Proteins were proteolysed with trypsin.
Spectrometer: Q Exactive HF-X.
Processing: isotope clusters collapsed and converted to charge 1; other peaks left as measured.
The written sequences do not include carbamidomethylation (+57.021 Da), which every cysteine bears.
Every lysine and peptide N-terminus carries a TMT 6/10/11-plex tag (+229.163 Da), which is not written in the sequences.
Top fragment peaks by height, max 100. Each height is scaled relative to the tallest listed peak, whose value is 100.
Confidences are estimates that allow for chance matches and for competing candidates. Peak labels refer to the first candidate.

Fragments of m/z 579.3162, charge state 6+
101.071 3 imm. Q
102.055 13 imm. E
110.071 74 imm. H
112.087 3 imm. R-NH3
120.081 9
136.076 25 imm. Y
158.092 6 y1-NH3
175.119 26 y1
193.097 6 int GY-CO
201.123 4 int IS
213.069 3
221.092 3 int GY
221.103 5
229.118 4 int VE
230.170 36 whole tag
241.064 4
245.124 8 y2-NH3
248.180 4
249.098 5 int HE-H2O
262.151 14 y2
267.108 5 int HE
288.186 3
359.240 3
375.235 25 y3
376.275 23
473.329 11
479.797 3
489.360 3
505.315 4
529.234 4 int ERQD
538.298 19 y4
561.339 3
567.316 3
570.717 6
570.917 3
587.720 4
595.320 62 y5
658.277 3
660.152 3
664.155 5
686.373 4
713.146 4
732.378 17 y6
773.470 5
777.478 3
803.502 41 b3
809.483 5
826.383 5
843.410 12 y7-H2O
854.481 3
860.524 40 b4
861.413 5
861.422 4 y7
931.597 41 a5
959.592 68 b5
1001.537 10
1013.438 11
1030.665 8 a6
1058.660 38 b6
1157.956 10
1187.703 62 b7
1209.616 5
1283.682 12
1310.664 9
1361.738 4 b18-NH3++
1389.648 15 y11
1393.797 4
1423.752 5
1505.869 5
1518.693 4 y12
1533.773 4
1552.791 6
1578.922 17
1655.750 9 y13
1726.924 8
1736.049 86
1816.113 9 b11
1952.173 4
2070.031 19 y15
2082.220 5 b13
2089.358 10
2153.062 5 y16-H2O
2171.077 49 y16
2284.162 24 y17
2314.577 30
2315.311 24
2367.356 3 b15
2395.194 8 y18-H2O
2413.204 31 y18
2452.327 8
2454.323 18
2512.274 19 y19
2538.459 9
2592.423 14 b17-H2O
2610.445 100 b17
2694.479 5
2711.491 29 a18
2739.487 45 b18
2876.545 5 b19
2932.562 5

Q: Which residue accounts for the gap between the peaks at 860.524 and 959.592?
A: A residue mass of 99.068, that of valine (V), matches the observed gap of 99.068.

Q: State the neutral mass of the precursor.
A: A neutral mass of 3469.854 Da follows from (m/z − 1.00728) × 6.

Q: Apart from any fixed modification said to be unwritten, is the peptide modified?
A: No, there is none to report.

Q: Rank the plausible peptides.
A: TKDGVVEITGKHEERQDEHGYISR (prob. 99%)

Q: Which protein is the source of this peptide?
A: Heat shock protein beta-1 (HSPB1, P04792), residues 113 to 136.